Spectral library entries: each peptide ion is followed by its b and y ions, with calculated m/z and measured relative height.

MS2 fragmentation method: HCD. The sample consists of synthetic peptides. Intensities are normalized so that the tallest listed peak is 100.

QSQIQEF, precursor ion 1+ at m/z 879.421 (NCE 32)
216.0979	22	b2
344.1565	100	b3
457.2405	19	b4
585.2991	16	b5
714.3417	8	b6

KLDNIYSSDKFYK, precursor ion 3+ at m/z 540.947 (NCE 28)
147.1128	33	y1
242.1863	5	b2
293.1734	12	y4 2+
310.1761	11	y2
350.6869	2	y5 2+
357.2133	7	b3
374.2054	3	b6 2+
394.2029	12	y6 2+
417.7214	5	b7 2+
437.7189	27	y7 2+
457.2445	15	y3
471.2562	25	b4
519.2505	22	y8 2+
575.7926	5	y9 2+
582.7984	1	b10 2+
584.3402	100	b5
585.3395	40	y4
632.8140	7	y10 2+
656.3326	8	b11 2+
690.3275	31	y11 2+
700.3665	11	y5
737.8643	11	b12 2+
746.8696	42	y12 2+
787.3985	26	y6
834.4356	3	b7
874.4305	78	y7
921.4677	2	b8
1036.4945	5	b9
1037.4939	29	y8

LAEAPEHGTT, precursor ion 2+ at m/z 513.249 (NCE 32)
120.0655	20	y1
185.1284	84	b2
314.1711	28	b3
321.1481	12	y6 2+
415.1936	46	y4
544.2361	8	y5
641.2889	100	y6
712.3260	57	y7
841.3687	47	y8
912.4058	54	y9